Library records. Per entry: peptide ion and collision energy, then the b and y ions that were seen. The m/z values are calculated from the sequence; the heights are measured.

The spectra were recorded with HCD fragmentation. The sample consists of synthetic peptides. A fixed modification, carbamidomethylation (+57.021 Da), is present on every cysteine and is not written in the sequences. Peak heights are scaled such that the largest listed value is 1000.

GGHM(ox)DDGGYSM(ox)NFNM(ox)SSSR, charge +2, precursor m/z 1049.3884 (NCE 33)
175.119   181 [y1]
252.109   1000 [b3]
349.183   177 [y3]
399.145   271 [b4]
436.215   224 [y4]
958.405   217 [y8]

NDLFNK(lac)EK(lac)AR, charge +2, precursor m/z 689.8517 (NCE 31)
175.119   1000 [y1]
230.077   213 [b2]
246.156   51 [y2]
343.161   119 [b3]
388.219   30 [y5^2+]
446.272   51 [y3]
490.230   7 [b4]
518.775   23 [y7^2+]
575.315   83 [y4]
575.317   83 [y8^2+]
775.431   70 [y5]
804.389   24 [b6]
889.474   144 [y6]
933.431   5 [b7]
1036.542   173 [y7]
1149.626   33 [y8]
1204.584   3 [b9]

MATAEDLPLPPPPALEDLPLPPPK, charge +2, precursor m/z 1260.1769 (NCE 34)
147.113   191 [y1]
244.166   225 [y2]
304.133   174 [b3]
341.218   312 [y3]
438.271   920 [y4]
619.239   133 [b6]
648.408   246 [y6]
692.398   197 [y13^2+]
732.323   119 [b7]
761.492   179 [y7]
829.376   217 [b8]
1480.841   286 [y14]
1577.894   1000 [y15]
1788.031   166 [y17]

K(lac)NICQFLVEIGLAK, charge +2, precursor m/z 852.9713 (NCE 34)
147.113   101 [y1]
218.150   227 [y2]
315.166   1000 [b2]
331.234   68 [y3]
388.255   438 [y4]
428.250   510 [b3]
501.340   310 [y5]
630.382   355 [y6]
659.347   13 [b10^2+]
729.451   247 [y7]
842.535   271 [y8]
989.603   275 [y9]
1117.662   161 [y10]
1317.687   26 [b10]

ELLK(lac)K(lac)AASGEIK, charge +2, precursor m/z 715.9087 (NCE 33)
147.113   725 [y1]
243.134   383 [b2]
260.197   824 [y2]
338.187   38 [y7^2+]
356.218   45 [b3]
389.239   37 [y3]
446.261   135 [y4]
533.293   271 [y5]
538.303   112 [y9^2+]
594.845   64 [y10^2+]
604.330   354 [y6]
675.367   713 [y7]
875.483   1000 [y8]
1075.599   491 [y9]
1188.683   273 [y10]

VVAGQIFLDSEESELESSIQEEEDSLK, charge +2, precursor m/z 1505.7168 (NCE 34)
147.113   160 [y1]
199.144   963 [b2]
270.181   327 [b3]
347.229   304 [y3]
455.261   860 [b5]
462.256   351 [y4]
568.345   514 [b6]
591.298   544 [y5]
715.414   254 [b7]
720.341   587 [y6]
849.384   737 [y7]
977.442   1000 [y8]
1090.526   366 [y9]
1177.558   380 [y10]
1264.590   703 [y11]
1393.633   559 [y12]
1506.717   366 [y13]
1722.792   339 [y15]
1851.834   265 [y16]

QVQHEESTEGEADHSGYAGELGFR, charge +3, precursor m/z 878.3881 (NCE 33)
175.119   204 [y1]
228.134   156 [b2]
356.193   102 [b3]
379.209   61 [y3]
492.293   228 [y4]
493.252   39 [b4]
597.289   201 [y11^2+]
621.336   30 [y5]
622.294   45 [b5]
654.802   27 [y12^2+]
678.357   240 [y6]
690.321   79 [y13^2+]
749.394   303 [y7]
754.842   30 [y14^2+]
783.353   136 [y15^2+]
847.874   38 [y16^2+]
898.398   96 [y17^2+]
912.457   187 [y8]
941.914   167 [y18^2+]
969.479   741 [y9]
1006.435   149 [y19^2+]
1006.914   150 [b19^2+]
1056.511   1000 [y10]
1070.956   278 [y20^2+]
1071.436   227 [b20^2+]
1139.486   322 [y21^2+]
1193.570   268 [y11]
1203.515   53 [y22^2+]
1254.523   34 [b11]
1308.597   144 [y12]
1379.634   121 [y13]
1440.587   43 [b13]
1565.698   97 [y15]
1694.740   41 [y16]
1882.820   25 [y18]

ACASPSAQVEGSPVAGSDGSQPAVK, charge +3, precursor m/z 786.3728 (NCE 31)
147.113   678 [y1]
232.075   302 [b2]
246.181   249 [y2]
303.112   175 [b3]
390.144   360 [b4]
414.271   457 [y4]
473.235   39 [y10^2+]
508.754   119 [y11^2+]
606.815   152 [y13^2+]
629.362   74 [y6]
645.266   190 [b7]
650.331   152 [y14^2+]
686.383   386 [y7]
773.325   133 [b8]
792.897   89 [y17^2+]
801.410   117 [y8]
872.393   126 [b9]
888.442   286 [y9]
945.464   367 [y10]
1016.501   1000 [y11]
1058.457   234 [b11]
1145.489   102 [b12]
1212.622   55 [y13]
1299.654   536 [y14]
1356.675   54 [y15]